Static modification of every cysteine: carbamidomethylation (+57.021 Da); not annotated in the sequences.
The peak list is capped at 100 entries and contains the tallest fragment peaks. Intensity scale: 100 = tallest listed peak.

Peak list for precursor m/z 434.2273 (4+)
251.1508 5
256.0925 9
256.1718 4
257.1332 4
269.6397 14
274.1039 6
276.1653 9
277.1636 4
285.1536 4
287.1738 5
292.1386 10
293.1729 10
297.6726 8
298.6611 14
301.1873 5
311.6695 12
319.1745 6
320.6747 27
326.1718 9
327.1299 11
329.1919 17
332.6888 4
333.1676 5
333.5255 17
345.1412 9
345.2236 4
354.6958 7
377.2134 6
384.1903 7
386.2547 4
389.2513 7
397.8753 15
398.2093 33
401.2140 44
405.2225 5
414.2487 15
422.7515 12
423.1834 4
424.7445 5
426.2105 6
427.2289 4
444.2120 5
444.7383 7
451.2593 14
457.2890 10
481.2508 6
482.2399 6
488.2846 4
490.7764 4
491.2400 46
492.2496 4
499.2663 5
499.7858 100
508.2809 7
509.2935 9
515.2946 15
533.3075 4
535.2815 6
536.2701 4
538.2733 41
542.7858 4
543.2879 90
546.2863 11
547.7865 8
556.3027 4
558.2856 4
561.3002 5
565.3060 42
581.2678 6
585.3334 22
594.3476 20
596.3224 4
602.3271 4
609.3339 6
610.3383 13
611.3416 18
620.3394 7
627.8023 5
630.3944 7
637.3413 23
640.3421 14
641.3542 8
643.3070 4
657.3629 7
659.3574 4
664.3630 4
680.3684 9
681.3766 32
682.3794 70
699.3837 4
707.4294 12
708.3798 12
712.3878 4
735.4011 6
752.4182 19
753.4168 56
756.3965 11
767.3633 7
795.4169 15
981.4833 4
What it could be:
1) VRGTEPLDASAVHPER	0.99
PTMs: none
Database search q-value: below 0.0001
Precursor neutral mass: 1732.880 Da
Order not shown by the fragments: V1-T4, D8-A9, P14-R16
Peak labels:
- int(DAS-H2O), 256.0925
- y4++, 269.6397
- int(DAS), 274.1039
- b6-H2O++, 311.6695
- y5++, 319.1745
- b6++, 320.6747
- int(PLD), 326.1718
- int(DASA), 345.1412
- y6++, 354.6958
- b7++, 377.2134
- y3-NH3, 384.1903
- y11+++, 397.8753
- y7++, 398.2093
- y3, 401.2140
- int(AVHP), 405.2225
- b4, 414.2487
- b8-NH3++, 426.2105
- y9-H2O++, 482.2399
- y9++, 491.2400
- a5, 515.2946
- y4, 538.2733
- b5, 543.2879
- y10++, 547.7865
- y5, 637.3413
- b6, 640.3421
- y6, 708.3798
- b7, 753.4168
- y7, 795.4169
- y9, 981.4833

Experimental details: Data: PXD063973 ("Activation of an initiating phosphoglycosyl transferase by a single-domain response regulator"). Derived from Myxococcus xanthus DK 1622. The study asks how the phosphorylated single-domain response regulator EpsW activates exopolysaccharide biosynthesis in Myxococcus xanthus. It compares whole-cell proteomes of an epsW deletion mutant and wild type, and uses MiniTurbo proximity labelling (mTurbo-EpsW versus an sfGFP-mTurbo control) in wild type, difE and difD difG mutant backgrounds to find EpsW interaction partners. Experimental condition: strain: DK1622 background; material: cells. Protease for the digest: trypsin. Measured on Orbitrap Exploris 480 (HCD).